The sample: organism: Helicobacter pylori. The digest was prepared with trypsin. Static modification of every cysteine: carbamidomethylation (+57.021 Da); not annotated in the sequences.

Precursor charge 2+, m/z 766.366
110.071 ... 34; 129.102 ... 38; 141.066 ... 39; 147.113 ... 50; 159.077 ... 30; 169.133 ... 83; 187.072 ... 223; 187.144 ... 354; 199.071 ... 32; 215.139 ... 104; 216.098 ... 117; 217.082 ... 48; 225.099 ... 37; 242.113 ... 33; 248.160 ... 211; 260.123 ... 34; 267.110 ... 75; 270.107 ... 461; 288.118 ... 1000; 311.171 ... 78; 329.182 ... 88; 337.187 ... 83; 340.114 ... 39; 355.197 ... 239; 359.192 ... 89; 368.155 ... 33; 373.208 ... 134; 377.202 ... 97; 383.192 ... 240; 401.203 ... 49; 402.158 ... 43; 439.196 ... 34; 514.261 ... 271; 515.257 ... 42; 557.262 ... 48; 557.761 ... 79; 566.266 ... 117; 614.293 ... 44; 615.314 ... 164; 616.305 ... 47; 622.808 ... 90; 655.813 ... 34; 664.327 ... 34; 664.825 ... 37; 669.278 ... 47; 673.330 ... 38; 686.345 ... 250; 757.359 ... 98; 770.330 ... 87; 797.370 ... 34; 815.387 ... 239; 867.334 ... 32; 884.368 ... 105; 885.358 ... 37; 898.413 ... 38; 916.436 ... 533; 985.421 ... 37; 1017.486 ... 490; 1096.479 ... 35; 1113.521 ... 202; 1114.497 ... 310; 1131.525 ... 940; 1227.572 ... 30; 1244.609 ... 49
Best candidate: ADTINTTEATHETK
Confidence: 0.99
Theoretical neutral mass: 1530.7162 Da
Intensity explained: 86%
Bonds covered: 12 of 13
Measured neutral mass: 1530.717 Da
Residues whose order the peaks leave open: A1-D2
Peaks accounted for: b3 288.118 | y10 1131.525 | y8 916.436 | y9 1017.486 | b3-H2O 270.107 | internal TI-CO 187.144 | y10-NH3 1114.497 | y4 514.261 | y6 686.345 | b4-H2O 383.192 | y7 815.387 | b2 187.072 | y2 248.160 | y10-H2O 1113.521 | y5 615.314 | a4 373.208 | internal NT 216.098 | y10++ 566.266 | internal TI 215.139 | precursor-H2O++ 757.359 | y3 377.202 | y11++ 622.808 | y3-H2O 359.192 | internal TIN 329.182 | internal TIN-H2O 311.171 | internal HE 267.110 | y1 147.113 | b4 401.203 | y11 1244.609 | internal DT 217.082 | y10-H2O++ 557.262 | y11-NH3++ 614.293 | y12++ 673.330 | y1-H2O 129.102 | y12-NH3++ 664.825 | a3 260.123 | imm. H 110.071 | y7-H2O 797.370 | internal EATH 439.196 | y12-H2O++ 664.327 | internal THE 368.155 | internal DT-H2O 199.071 | a2 159.077 | y11-NH3 1227.572